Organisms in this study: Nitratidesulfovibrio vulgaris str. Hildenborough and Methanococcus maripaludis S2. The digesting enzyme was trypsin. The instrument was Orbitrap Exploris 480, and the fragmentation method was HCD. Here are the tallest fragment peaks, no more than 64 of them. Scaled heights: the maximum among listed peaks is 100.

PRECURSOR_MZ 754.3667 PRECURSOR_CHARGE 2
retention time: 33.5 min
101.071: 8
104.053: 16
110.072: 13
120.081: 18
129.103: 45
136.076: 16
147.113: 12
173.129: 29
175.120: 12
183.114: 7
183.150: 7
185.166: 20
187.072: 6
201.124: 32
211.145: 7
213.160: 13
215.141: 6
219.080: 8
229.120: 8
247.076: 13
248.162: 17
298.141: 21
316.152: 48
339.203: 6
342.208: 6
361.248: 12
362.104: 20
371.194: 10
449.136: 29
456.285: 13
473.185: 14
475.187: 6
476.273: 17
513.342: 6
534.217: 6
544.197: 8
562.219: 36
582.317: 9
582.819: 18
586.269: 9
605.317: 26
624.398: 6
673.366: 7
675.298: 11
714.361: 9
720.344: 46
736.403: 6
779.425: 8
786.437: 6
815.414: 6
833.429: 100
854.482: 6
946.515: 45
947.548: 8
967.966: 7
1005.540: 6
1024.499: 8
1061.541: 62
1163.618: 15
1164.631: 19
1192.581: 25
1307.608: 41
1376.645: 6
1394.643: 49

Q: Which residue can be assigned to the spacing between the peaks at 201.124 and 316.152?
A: The residue matching the gap of 115.028 is aspartate (D), residue mass 115.027.

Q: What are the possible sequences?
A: ISDMDILDEDITK, 0.99

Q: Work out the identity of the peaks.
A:
147.11 → y1
248.16 → y2
361.25 → y3
476.27 → y4
605.32 → y5
720.34 → y6
833.43 → y7
946.52 → y8
1061.54 → y9
1192.58 → y10
1307.61 → y11
1394.64 → y12
201.12 → b2
316.15 → b3
562.22 → b5
129.10 → y1-18
815.41 → y7-18
183.11 → b2-18
298.14 → b3-18
173.13 → a2
215.14 → internal-IT
219.08 → internal-DM-28
229.12 → internal-DI
247.08 → internal-DM
362.10 → internal-DMD
449.14 → internal-SDMD
475.19 → internal-DMDI
104.05 → imm(M)